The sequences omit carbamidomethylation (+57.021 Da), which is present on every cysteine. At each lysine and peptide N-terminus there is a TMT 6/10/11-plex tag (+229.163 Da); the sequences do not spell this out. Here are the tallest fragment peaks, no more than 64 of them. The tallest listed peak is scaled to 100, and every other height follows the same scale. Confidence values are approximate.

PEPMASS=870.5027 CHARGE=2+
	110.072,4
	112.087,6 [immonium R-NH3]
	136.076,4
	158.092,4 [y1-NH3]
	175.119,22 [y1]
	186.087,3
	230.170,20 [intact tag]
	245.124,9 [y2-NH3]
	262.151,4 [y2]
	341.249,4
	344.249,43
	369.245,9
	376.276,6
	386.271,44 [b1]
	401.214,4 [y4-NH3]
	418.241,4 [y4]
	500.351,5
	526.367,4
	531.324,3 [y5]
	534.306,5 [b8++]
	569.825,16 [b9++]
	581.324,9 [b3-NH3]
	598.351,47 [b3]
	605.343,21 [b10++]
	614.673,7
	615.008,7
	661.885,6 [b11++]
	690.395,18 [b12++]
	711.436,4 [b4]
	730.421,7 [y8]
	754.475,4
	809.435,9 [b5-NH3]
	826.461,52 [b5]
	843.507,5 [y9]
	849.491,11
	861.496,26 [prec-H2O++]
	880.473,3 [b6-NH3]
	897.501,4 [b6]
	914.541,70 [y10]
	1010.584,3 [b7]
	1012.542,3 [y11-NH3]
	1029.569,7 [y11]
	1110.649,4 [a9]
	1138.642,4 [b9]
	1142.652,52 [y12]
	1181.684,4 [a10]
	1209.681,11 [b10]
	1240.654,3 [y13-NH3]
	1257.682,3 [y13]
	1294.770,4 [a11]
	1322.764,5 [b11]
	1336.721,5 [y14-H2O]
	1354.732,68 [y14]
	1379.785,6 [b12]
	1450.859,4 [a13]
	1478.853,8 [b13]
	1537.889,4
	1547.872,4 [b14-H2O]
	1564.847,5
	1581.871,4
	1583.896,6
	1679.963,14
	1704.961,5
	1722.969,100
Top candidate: RPDLDAIGAAIGVSR
How sure: 99%
Other candidates: none in contention
Modified residues: only the fixed ones; Formula: C72[13C]4H131N22[15N]O23; Theoretical neutral mass: 1738.9893 Da; Intensity explained: 71%; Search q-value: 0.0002; Neutral mass: 1738.991 Da; Order not fixed by the main ion series: none

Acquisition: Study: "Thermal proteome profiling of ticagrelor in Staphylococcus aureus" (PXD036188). Sample origin: Staphylococcus aureus. Two-dimensional thermal proteome profiling (temperature and ticagrelor concentration) was used to find proteins whose stability or abundance changes when Staphylococcus aureus lysate or live cells are exposed to the antiplatelet drug ticagrelor. This was part of a study of drug combinations in Gram-positive bacteria, where ticagrelor synergised with cationic antibiotics. Recorded for this sample: tmt mix: ticagrelor doses and temperatures (2D thermal proteome profiling). Enzyme used for proteolysis: trypsin. Instrument = Q Exactive.